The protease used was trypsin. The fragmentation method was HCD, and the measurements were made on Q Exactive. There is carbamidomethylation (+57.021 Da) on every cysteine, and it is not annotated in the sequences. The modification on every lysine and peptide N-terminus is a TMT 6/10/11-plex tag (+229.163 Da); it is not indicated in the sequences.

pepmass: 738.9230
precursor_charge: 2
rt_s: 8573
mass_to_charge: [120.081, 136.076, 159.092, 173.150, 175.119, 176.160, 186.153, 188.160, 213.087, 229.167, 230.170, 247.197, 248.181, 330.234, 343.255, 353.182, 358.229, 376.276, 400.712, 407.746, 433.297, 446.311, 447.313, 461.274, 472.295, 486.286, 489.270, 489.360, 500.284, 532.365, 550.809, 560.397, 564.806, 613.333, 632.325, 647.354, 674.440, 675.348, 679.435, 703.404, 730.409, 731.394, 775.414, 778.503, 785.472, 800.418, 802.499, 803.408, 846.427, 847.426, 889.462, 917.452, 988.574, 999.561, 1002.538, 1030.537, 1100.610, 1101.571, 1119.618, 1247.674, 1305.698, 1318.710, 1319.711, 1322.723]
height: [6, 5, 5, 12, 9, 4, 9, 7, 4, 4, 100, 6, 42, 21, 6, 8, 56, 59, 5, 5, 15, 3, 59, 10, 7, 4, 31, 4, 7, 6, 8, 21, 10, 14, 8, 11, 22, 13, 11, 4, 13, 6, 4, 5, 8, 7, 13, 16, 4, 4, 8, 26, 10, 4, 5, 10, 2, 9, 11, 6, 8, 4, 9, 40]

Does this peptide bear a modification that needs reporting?
None to report.

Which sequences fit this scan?
1. QMWQNLAK: 99%

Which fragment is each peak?
376.28 y1, 447.31 y2, 560.40 y3, 674.44 y4, 802.50 y5, 988.57 y6, 1119.62 y7, 358.23 b1, 489.27 b2, 675.35 b3, 803.41 b4, 917.45 b5, 1030.54 b6, 1101.57 b7, 785.47 y5-NH3, 330.23 a1, 461.27 a2, 647.35 a3, 775.41 a4, 1002.54 a6, 730.41 prec-NH3++, 159.09 imm W, 230.17 intact tag

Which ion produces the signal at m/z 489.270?
That peak, m/z 489.270, is b2: the first 2 residues (QM), charge 1+.

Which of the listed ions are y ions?
y1, y2, y3, y4, y5, y6 and y7.

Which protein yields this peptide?
Marginal zone B- and B1-cell-specific protein (MZB1, Q8WU39), residues 59 to 66.

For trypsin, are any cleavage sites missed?
No site was missed.